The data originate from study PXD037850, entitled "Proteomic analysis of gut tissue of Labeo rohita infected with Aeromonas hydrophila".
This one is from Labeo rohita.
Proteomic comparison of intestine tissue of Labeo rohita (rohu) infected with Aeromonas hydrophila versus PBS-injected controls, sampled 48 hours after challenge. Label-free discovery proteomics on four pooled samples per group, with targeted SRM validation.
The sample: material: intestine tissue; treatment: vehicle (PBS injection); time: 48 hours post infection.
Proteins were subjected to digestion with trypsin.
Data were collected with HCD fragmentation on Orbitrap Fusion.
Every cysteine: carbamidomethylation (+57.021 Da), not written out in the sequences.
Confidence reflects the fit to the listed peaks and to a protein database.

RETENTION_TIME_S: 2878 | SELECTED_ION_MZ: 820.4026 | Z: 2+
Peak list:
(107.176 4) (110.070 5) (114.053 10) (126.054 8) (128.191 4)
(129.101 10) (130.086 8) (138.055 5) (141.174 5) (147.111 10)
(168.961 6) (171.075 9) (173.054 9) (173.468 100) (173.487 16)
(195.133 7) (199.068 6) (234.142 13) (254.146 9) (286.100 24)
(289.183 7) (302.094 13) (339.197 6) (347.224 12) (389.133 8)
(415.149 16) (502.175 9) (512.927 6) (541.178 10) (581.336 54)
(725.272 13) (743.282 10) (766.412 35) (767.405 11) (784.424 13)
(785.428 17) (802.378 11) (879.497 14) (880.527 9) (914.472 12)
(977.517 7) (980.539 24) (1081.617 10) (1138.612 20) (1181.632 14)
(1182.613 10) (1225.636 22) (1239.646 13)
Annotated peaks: 147.111 [y(1) +K], 234.142 [y(2) +S], 347.224 [y(3) +L], 581.336 [y(5) +PH], 766.412 [y(7) +GQ], 879.497 [y(8) +L], 980.539 [y(9) +T], 1138.612 [y(11) +GT], 1225.636 [y(12) +S], 114.053 [b(1) +[Acetyl]-A], 171.075 [b(2) +G], 286.100 [b(3) +D], 415.149 [b(4) +E], 502.175 [b(5) +S], 129.101 [y(1)-18], 130.086 [y(1)-17], 541.178 [b(6)-18], 743.282 [b(8)-18], 173.054 [internal GD], 302.094 [internal GDE], 110.070 [immonium H]
Top candidate: [Acetyl]-AGDESGTTLGQPHLSK
ID confidence: high
Alternatives: -
PTMs: acetylation on the N-terminus | Chemical formula: C68H110N20O27 | Theoretical neutral mass: 1638.7849 Da | Backbone bonds with an ion: 12 of 15 | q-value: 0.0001